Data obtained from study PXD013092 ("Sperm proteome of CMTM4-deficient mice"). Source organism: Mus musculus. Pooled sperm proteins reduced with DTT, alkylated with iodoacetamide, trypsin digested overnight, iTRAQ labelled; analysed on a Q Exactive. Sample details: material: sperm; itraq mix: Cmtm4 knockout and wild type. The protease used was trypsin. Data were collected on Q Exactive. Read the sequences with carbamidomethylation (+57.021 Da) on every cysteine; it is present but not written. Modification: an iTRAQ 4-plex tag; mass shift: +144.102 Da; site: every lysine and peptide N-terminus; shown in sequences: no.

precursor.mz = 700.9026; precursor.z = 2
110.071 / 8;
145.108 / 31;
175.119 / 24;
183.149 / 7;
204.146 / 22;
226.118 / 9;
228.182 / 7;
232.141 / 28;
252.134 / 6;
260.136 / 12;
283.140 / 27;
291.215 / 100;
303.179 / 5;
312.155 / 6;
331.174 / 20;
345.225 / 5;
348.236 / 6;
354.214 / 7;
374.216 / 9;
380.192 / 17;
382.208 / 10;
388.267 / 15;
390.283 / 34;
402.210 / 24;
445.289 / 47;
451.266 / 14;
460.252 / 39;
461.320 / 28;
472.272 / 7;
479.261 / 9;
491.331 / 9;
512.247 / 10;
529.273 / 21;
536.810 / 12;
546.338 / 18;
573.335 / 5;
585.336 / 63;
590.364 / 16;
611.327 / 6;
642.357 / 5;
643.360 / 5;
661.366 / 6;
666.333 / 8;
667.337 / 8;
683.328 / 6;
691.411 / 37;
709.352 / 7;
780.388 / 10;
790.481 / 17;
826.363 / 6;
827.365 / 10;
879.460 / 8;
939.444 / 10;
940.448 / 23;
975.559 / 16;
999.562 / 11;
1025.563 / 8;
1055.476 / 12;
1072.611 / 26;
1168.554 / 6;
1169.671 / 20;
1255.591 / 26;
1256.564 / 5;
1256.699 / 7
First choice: SPPGQVTEAVK
Confidence: confident, 99%
Modified residues: only the fixed ones | Calculated mass: 1399.7915 Da | Bonds covered: 9 of 10 | Precursor neutral mass: 1399.791 Da | Stretches of unproven order: G4-Q5
Explained peaks: 145.11 intact tag, 204.15 a1, 232.14 b1, 252.13 int(PPG), 283.14 int(PGQ), 291.22 y1, 380.19 int(PPGQ), 382.21 int(PGQV), 390.28 y2, 461.32 y3, 479.26 int(PPGQV), 536.81 y9^2+, 573.34 y4-NH3, 585.34 y10^2+, 590.36 y4, 611.33 b5, 691.41 y5, 790.48 y6, 975.56 y8, 1072.61 y9, 1169.67 y10